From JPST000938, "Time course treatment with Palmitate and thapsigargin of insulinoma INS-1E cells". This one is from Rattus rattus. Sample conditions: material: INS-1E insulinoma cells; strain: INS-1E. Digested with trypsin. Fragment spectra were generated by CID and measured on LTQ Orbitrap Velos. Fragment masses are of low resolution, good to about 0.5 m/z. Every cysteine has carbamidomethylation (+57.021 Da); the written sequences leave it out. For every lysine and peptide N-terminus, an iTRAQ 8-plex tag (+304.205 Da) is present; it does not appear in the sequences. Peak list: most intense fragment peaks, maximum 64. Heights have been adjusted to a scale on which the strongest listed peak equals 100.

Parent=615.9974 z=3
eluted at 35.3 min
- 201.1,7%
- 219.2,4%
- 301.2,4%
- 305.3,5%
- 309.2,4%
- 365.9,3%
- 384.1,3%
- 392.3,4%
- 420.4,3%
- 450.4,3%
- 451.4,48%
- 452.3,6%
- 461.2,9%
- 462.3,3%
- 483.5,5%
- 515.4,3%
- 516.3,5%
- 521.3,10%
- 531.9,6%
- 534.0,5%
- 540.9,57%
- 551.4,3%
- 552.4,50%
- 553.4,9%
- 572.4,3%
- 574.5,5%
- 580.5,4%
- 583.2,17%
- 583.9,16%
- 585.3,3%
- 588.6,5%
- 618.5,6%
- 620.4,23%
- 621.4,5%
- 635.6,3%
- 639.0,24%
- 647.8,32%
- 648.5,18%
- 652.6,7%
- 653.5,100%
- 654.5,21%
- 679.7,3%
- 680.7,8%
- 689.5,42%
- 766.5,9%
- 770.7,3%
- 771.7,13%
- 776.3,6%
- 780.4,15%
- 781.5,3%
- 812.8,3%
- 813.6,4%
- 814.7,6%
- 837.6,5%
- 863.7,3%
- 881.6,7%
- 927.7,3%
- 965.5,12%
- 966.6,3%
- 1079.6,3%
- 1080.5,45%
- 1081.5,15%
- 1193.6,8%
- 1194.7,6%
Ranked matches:
* SEVCGQDITTK (confidence 0.99)
Modifications: only the fixed ones | Elemental formula: C63[13C]14H132N20[15N]2O27S | Calculated monoisotopic mass: 1844.9763 Da | Precursor error: -3.2 ppm | Intensity explained: 73% | Observed mass: 1844.970 Da
Assignments: [(451.4, "y1"), (552.4, "y2"), (653.5, "y3"), (766.5, "y4"), (881.6, "y5"), (534.0, "y7²⁺"), (392.3, "b1"), (521.3, "b2"), (620.4, "b3"), (780.4, "b4"), (837.6, "b5"), (965.5, "b6"), (1080.5, "b7"), (540.9, "b7²⁺"), (1193.6, "b8"), (647.8, "b9²⁺"), (639.0, "b9-H2O²⁺"), (689.5, "b10-H2O²⁺"), (452.3, "y1+i"), (553.4, "y2+i"), (621.4, "b3+i"), (654.5, "y3+i"), (781.5, "b4+i"), (966.6, "b6+i"), (1081.5, "b7+i"), (1194.7, "b8+i")]